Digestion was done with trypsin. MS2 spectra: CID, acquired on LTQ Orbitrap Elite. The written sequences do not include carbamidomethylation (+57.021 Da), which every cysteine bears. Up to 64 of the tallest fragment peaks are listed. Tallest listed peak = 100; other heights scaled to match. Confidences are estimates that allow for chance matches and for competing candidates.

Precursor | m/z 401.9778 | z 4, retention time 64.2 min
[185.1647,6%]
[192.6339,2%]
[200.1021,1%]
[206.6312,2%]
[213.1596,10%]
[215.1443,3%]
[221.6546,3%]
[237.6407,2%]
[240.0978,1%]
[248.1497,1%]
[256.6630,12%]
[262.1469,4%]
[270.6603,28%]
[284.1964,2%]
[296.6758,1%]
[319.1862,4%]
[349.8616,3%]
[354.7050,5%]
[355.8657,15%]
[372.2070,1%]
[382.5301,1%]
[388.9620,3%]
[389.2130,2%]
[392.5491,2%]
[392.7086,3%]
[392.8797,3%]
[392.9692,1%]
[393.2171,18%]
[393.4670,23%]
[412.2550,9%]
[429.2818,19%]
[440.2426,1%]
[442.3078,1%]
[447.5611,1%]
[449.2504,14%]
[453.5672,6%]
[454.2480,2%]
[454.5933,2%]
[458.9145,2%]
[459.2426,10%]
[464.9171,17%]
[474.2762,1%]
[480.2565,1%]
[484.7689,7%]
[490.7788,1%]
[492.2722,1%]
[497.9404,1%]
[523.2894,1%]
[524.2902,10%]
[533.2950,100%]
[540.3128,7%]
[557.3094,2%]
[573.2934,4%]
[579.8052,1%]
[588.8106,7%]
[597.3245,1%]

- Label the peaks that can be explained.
  533.2950 is y9++, 464.9171 is y12+++, 355.8657 is y9+++, 449.2504 is y7++, 524.2902 is y9-H2O++, 213.1596 is b2+, 412.2550 is b4+, 540.3128 is b5+, 588.8106 is y10-NH3++, 484.7689 is y8++, 185.1647 is a2+, 392.7086 is y6++, 284.1964 is b3+, 440.2426 is y7-H2O++, 200.1021 is int. AQ, 597.3245 is y10++, 497.9404 is y13+++, 523.2894 is b5-NH3+

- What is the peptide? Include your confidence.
  LVAQQPALIHSYHK
Chance of being right: 0.99

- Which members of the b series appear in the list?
  b2, b3, b4 and b5.

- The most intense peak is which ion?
  That peak, m/z 533.2950, is y9++: the last 9 residues (PALIHSYHK), charge 2+.